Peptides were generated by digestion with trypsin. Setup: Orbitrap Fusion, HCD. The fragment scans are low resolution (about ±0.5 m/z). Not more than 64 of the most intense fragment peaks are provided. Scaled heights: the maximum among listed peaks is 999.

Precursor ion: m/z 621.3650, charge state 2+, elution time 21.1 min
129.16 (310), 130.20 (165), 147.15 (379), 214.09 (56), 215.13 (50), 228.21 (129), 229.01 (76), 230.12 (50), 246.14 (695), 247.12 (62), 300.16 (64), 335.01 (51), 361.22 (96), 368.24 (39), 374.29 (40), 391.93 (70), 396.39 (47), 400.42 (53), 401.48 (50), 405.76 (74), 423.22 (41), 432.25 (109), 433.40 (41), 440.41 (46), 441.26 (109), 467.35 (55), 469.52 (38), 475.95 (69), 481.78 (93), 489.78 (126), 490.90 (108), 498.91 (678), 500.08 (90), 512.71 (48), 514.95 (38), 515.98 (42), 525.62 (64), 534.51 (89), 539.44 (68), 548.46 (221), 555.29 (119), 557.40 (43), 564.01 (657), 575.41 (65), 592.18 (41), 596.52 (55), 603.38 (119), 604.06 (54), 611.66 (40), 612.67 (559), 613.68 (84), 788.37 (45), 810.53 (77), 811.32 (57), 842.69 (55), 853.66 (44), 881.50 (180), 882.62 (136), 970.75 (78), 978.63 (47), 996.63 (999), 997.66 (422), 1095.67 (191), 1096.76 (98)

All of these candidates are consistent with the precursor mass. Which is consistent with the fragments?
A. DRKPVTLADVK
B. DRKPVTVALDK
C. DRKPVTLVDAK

A fits best.

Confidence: high
Ion assignments:
- y1-18, 129.16
- y1, 147.15
- y2-18, 228.21
- y2, 246.14
- y3, 361.22
- y4, 432.25
- y4 iso1, 433.40
- b8(2+), 441.26
- b9(2+), 498.91
- b10(2+), 548.46
- y10(2+), 564.01
- precursor-18(2+), 612.67
- b7, 810.53
- b8, 881.50
- y9, 970.75
- b9-18, 978.63
- b9, 996.63
- b9 iso1, 997.66
- b10, 1095.67
- b10 iso1, 1096.76